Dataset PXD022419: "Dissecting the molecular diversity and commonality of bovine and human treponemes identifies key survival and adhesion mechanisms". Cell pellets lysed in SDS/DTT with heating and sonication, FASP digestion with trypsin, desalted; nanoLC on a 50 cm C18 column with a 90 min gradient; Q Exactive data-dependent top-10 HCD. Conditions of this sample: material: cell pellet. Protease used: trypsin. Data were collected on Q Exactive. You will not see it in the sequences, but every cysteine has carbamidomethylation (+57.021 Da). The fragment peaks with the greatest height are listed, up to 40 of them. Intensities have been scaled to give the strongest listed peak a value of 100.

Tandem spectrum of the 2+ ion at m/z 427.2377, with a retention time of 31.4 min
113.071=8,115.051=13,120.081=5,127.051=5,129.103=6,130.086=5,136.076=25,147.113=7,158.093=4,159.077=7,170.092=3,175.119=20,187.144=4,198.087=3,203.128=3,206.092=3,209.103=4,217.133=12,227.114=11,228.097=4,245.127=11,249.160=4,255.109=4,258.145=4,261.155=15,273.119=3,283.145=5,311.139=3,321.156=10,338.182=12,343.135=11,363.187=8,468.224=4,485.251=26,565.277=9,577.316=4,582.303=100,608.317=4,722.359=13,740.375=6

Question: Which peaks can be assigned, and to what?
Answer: 147.113 is y1 +K, 363.187 is y3 +SE, 577.316 is y5 +TL, 740.375 is y6 +Y, 129.103 is y1-H2O, 130.086 is y1-NH3, 258.145 is y2-H2O, 722.359 is y6-H2O, 249.160 is a2, 136.076 is imm. Y

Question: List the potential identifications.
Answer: IYTLSEK
Probability correct: 95%
Competing matches: nothing close

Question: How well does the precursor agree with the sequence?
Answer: Computed m/z 427.2369, giving +1.8 ppm error.

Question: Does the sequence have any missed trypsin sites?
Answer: Count: 0.

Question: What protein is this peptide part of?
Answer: DNA gyrase subunit A (gyrA, A0A0B7GWI4, Treponema phagedenis), residues 744 to 750.